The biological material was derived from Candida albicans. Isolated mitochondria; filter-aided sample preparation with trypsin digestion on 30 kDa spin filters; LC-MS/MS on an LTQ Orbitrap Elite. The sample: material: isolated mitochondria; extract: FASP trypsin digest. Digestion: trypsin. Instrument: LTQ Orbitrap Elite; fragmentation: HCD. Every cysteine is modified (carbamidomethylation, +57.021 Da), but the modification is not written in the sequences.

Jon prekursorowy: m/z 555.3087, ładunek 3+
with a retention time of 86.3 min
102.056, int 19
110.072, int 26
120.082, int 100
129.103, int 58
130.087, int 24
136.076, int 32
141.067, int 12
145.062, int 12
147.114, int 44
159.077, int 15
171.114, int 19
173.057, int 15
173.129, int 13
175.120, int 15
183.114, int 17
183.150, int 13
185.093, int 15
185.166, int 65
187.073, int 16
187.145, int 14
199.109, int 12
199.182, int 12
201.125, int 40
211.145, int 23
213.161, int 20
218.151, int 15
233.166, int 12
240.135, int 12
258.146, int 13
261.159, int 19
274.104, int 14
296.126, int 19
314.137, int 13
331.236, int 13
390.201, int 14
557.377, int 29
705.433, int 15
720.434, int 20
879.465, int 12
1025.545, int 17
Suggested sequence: LVDPTLADSLQHLNK
Confidence in the match: probable
Chemical formula: C73H122N20O24 | Bond coverage: 4 of 14 | Protein match: HECT-type E3 ubiquitin transferase (CAALFM_CR01170WA, Q5A892) | Taxon: Candida albicans | Observed mass: 1662.904 Da
Explained peaks: 147.114 y1; 261.159 y2; 213.161 b2; 1025.545 b10; 129.103 y1-H2O; 130.087 y1-NH3; 185.166 a2; 274.104 internal-ADS; 296.126 internal-DPT-H2O; 314.137 internal-DPT; 110.072 imm(H)